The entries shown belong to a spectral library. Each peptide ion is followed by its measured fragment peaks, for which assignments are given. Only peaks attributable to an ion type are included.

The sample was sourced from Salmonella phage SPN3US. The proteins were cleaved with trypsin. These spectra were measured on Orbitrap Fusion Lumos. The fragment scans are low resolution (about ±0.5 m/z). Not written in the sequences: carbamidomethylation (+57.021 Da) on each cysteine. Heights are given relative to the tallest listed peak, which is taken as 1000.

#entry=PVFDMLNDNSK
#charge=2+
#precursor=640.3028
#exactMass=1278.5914
m/z|intensity|annotation
120.29|177|immonium F
129.17|291|y1-H2O
147.23|202|y1
169.18|1000|a2
197.18|509|b2
348.28|145|y3
459.23|176|b4
560.27|152|y5-NH3
577.21|216|y5
631.37|208|precursor-H2O++
675.31|153|a6
690.30|181|y6
821.35|198|y7
936.30|215|y8
1083.34|580|y9
Confidence: almost certain